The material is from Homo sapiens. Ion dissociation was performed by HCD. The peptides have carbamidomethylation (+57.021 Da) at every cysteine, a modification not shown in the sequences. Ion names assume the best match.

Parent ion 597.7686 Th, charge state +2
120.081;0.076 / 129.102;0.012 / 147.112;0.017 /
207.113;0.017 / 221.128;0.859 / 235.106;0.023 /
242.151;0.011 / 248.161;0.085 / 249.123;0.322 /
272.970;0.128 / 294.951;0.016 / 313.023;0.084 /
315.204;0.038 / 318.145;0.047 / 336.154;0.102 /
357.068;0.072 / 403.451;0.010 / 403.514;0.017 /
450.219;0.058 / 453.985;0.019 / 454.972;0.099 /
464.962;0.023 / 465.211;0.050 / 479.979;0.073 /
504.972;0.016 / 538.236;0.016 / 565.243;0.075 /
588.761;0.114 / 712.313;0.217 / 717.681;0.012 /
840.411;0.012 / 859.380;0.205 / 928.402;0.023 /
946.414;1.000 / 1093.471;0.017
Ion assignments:
y8	946.41
a2	221.13
b2	249.12
y6	712.31
y7	859.38
precursor-H2O 2+	588.76
b3	336.15
y2	248.16
imm F	120.08
y5	565.24
y4	450.22
b4-H2O	465.21
b3-H2O	318.15
internal FS	235.11
y8-H2O	928.40
internal FS-CO	207.11
y1	147.11
y9	1093.47
y9-H2O 2+	538.24
y1-H2O	129.10
Putative peptide: TFSFFDSDTK (confidence 0.99)
Modifications: none
Species: Homo sapiens
Order not shown by the fragments: S7-D8